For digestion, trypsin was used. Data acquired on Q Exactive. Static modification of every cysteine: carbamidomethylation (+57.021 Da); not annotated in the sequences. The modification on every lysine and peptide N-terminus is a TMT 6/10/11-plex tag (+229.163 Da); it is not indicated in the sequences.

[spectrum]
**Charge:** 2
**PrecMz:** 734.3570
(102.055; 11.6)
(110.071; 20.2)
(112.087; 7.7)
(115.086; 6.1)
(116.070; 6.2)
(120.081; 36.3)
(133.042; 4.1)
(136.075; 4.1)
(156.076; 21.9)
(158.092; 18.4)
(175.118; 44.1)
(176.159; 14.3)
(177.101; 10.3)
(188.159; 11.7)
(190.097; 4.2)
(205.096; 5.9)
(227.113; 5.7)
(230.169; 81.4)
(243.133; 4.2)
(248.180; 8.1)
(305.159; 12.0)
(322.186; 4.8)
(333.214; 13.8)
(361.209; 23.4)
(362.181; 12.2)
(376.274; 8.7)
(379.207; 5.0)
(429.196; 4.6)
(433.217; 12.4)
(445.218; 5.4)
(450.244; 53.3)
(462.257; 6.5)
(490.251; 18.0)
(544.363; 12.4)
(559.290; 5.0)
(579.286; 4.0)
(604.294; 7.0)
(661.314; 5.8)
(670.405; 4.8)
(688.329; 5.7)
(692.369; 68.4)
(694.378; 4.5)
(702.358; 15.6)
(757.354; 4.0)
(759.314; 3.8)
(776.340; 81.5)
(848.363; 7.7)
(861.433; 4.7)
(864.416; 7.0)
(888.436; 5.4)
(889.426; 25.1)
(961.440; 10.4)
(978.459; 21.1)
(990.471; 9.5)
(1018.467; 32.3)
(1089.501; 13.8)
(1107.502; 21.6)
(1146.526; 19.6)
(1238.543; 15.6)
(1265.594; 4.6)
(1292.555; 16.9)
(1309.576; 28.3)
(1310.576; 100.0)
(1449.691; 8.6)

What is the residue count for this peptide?
11 amino acid residues.

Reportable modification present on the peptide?
No modification to report.

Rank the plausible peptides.
MENGDLEAGFR
Posterior probability: 0.99
Also possible: none

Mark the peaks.
m/z 102.055: immonium E
m/z 112.087: immonium R-NH3
m/z 120.081: immonium F
m/z 158.092: y1-NH3
m/z 175.118: y1
m/z 177.101: internal GF-CO
m/z 205.096: internal GF
m/z 230.169: tag ion
m/z 243.133: internal LE
m/z 305.159: y2-NH3
m/z 322.186: y2
m/z 333.214: a1
m/z 361.209: b1
m/z 362.181: y3-NH3
m/z 379.207: y3
m/z 429.196: internal DLEA
m/z 433.217: y4-NH3
m/z 450.244: y4
m/z 462.257: a2
m/z 490.251: b2
m/z 579.286: y5
m/z 604.294: b3
m/z 661.314: b4
m/z 692.369: y6
m/z 759.314: b5-NH3
m/z 776.340: b5
m/z 861.433: a6
m/z 864.416: y8
m/z 889.426: b6
m/z 961.440: y9-NH3
m/z 978.459: y9
m/z 990.471: a7
m/z 1018.467: b7
m/z 1089.501: b8
m/z 1107.502: y10
m/z 1146.526: b9

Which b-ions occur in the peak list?
b1, b2, b3, b4, b5, b6, b7, b8 and b9.

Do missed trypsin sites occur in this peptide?
No site was missed.

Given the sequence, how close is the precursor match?
m/z calculated: 734.3586. Resulting error: -2.2 ppm.

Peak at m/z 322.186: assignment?
The ion at m/z 322.186 is y2, corresponding to the last 2 residues (FR), charge 1+.